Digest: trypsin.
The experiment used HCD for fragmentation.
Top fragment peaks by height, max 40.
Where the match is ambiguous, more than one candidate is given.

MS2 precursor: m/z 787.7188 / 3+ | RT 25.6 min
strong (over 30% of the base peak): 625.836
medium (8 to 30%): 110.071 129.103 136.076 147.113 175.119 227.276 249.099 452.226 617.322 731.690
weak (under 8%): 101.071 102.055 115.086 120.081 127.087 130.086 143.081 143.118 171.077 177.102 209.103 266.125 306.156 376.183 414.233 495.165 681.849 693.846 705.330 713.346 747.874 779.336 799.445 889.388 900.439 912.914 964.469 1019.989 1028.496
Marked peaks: y1 +K 147.113 | y3 +ND 376.183 | y8 889.388 | y12++ 693.846 | y16++ 900.439 | y17++ +Q 964.469 | y18++ +Q 1028.496 | y19+++ +H 731.690 | b3 +PAH 306.156 | y1-H2O 129.103 | y1-NH3 130.086 | y18-NH3++ 1019.989 | immonium Q 101.071 | immonium E 102.055 | immonium H 110.071
Call: PAHQQQVADILRDPEASENDK
Match confidence: highly likely
Formula: C98H157N31O37; Theoretical neutral mass: 2360.1357 Da; Intensity explained: 32%; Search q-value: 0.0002; Precursor neutral mass: 2360.135 Da; Order not shown by the fragments: P1-A2, Q6-D9, I10-D13, P14-E18, N19-D20